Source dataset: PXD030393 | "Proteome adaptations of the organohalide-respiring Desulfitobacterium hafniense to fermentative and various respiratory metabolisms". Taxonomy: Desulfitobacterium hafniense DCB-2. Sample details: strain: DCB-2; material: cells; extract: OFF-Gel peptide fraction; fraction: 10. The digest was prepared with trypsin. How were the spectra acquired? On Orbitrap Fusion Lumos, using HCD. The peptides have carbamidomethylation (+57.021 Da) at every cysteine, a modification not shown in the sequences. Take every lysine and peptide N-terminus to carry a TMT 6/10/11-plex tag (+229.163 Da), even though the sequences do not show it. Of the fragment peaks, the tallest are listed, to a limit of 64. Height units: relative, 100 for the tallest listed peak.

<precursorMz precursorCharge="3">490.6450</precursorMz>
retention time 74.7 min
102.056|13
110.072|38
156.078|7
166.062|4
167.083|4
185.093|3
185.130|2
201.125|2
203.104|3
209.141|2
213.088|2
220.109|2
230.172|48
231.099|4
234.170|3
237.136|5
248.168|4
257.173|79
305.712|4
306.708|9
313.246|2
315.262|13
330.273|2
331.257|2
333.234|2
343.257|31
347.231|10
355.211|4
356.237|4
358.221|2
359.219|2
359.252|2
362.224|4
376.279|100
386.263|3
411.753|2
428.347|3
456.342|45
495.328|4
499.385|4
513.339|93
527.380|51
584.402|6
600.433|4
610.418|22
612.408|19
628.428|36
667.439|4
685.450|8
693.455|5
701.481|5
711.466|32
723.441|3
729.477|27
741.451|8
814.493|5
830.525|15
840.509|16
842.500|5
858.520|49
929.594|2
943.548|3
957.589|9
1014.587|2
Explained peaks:
376.279 y1
513.339 y2
257.173 y2^2
527.380 b3
858.520 b6
230.172 intact tag
456.342 b2
110.072 immonium H
628.428 b4
711.466 b5-H2O
343.257 b1
729.477 b5
610.418 b4-H2O
612.408 y3
840.509 b6-H2O
830.525 a6
315.262 a1
102.056 immonium E
957.589 b7
306.708 y3^2
741.451 y4
701.481 a5
237.136 int. VH
842.500 y5
495.328 y2-H2O
231.099 int. TE
600.433 a4
362.224 y4-H2O^2
499.385 a3
723.441 y4-H2O
185.093 int. TT-H2O
428.347 a2
203.104 int. TT
943.548 y6
929.594 a7
209.141 int. VH-CO
185.130 int. LA
1014.587 y7
213.088 int. TE-H2O
359.252 y1-NH3
Suggested sequence: ILATTEVHK
Conf.: confident
Other candidates: none found
Mods: only the fixed ones | Formula: C61[13C]8H118N14[15N]2O18 | Error: +7.7 ppm | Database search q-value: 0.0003 | Protein's organism: Desulfitobacterium hafniense | Termini: one end was not made by the enzyme